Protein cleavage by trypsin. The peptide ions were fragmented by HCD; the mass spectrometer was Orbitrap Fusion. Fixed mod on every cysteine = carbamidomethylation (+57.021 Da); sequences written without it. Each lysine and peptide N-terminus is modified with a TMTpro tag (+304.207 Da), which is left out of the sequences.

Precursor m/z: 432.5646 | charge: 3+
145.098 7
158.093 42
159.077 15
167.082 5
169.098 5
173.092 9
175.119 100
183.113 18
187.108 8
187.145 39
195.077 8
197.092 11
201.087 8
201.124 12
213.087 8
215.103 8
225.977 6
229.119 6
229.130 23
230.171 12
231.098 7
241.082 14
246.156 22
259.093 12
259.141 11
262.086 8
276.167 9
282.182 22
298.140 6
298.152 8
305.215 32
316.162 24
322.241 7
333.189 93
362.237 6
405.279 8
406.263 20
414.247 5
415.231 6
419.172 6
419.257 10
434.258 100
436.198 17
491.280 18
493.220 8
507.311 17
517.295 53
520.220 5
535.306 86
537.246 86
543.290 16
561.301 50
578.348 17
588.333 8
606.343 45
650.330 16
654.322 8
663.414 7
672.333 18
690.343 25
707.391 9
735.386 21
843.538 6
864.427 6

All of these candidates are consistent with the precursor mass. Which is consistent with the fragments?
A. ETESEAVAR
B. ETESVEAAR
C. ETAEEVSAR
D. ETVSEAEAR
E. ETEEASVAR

It is C, ETAEEVSAR.

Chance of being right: 99%
Fragment ions: 145.098 = internal TA-CO, 158.093 = y1-NH3, 159.077 = internal SA, 169.098 = internal VS-H2O, 173.092 = internal TA, 175.119 = y1, 187.108 = internal VS, 201.087 = internal AE, 201.124 = internal EV-CO, 229.119 = internal EV, 229.130 = y2-NH3, 231.098 = internal EE-CO, 241.082 = internal EE-H2O, 246.156 = y2, 259.093 = internal EE, 305.215 = tag ion, 316.162 = y3-NH3, 333.189 = y3, 406.263 = a1, 414.247 = y4-H2O, 415.231 = y4-NH3, 434.258 = b1, 507.311 = a2, 517.295 = b2-H2O, 535.306 = b2, 543.290 = y5-H2O, 561.301 = y5, 578.348 = a3, 588.333 = b3-H2O, 606.343 = b3, 672.333 = y6-H2O, 690.343 = y6, 707.391 = a4, 735.386 = b4, 864.427 = b5